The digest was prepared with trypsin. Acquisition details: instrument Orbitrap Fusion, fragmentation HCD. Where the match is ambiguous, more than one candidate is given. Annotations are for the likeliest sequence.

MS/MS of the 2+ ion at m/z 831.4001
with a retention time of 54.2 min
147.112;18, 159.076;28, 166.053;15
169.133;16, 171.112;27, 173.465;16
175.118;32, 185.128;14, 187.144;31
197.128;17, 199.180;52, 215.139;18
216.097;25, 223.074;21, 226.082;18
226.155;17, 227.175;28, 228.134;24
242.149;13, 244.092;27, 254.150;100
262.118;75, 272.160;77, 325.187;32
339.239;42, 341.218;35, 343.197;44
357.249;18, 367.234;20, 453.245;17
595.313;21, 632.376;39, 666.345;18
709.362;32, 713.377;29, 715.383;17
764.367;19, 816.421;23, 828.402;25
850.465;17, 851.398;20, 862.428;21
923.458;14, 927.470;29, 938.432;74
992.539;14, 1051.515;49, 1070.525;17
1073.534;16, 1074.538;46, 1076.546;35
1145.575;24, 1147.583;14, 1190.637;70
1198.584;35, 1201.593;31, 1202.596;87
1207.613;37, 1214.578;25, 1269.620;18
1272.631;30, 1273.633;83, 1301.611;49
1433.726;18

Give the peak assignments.
175.118 (y1+); 764.367 (y7+); 851.398 (y8+); 938.432 (y9+); 1051.515 (y10+); 1214.578 (y11+); 1301.611 (y12+); 262.118 (b2+)

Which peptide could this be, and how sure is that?
FNVSYLSSGEFQAGR (prob. 99%)

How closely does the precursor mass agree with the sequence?
Calc. m/z 831.3995, error +0.7 ppm.

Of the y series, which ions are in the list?
y1, y7, y8, y9, y10, y11 and y12.

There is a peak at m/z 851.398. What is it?
m/z 851.398: y8+, the last 8 residues (SGEFQAGR), charge 1+.